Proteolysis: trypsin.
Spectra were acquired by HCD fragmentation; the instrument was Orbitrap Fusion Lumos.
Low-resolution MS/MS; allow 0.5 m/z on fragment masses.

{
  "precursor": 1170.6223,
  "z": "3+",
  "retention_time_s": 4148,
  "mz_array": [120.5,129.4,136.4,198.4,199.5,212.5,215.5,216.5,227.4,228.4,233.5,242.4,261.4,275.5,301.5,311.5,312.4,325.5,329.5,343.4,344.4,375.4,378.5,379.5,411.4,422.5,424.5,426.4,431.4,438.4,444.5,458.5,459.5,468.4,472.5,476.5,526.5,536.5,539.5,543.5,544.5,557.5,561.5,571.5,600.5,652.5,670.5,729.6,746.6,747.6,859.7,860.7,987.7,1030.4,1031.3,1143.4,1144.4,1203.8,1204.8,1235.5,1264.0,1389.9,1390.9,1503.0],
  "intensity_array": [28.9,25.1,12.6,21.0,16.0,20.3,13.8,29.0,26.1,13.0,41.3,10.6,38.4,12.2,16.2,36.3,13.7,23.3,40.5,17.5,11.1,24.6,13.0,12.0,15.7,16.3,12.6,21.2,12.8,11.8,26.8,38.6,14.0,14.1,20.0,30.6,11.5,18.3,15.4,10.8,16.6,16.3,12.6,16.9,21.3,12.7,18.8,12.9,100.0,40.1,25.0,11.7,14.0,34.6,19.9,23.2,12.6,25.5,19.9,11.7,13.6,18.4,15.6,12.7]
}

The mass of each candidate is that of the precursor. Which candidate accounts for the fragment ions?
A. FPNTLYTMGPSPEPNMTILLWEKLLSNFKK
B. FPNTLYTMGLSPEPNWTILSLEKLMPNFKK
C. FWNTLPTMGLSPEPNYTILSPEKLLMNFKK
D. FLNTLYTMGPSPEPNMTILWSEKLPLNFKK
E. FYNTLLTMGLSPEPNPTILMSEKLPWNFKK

Answer: D, FLNTLYTMGPSPEPNMTILWSEKLPLNFKK.

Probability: 90%
Fragment matches:
mz,ion
233.5,a2
261.4,b2
275.5,y2
325.5,y5²⁺
375.4,b3
422.5,y3
458.5,b4-H2O
459.5,b4-H2O iso1
476.5,b4
536.5,y4
571.5,b5-H2O
729.6,y6-NH3
746.6,y6
747.6,y6 iso1
859.7,y7
860.7,y7 iso1
987.7,y8
1030.4,y17²⁺
1143.4,y19²⁺
1203.8,y10
1204.8,y10 iso1
1235.5,y21²⁺
1264.0,y22²⁺
1389.9,y11
1390.9,y11 iso1
1503.0,y12